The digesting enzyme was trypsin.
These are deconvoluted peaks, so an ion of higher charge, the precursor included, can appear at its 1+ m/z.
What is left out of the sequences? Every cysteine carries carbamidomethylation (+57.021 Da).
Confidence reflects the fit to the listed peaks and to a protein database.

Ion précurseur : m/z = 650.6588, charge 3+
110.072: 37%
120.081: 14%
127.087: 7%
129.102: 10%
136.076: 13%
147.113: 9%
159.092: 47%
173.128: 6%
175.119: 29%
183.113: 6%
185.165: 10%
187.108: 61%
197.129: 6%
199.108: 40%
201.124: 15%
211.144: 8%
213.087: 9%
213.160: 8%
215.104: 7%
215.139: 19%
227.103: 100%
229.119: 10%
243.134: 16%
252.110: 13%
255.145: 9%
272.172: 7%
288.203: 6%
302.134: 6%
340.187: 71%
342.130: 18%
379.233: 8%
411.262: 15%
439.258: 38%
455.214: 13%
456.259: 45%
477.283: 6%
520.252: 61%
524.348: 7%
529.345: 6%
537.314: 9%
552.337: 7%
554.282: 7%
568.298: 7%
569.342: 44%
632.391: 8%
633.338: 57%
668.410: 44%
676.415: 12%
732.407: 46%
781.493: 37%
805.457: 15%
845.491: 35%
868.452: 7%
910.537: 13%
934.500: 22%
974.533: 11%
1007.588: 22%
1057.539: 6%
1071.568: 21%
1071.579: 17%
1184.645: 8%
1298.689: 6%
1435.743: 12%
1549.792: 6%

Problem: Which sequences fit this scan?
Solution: DVWNHNLHEEFQIIR
Reliability: 99%
Other candidates: nothing close

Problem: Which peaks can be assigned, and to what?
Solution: 187.108 -> a2; 159.092 -> W immonium; 110.072 -> H immonium; 175.119 -> y1; 934.500 -> y7; 1071.568 -> y8; 805.457 -> y6; 120.081 -> F immonium; 676.415 -> y5; 1435.743 -> y11; 1184.645 -> y9; 215.104 -> b2; 1549.792 -> y12; 529.345 -> y4; 1298.689 -> y10; 288.203 -> y2

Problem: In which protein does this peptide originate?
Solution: poly(A)-specific ribonuclease (SFRICE_021919, A0A2H1VS46, Spodoptera frugiperda), residues 24 to 38 (other genes whose proteins hold it: 2).

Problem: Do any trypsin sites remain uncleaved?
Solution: None.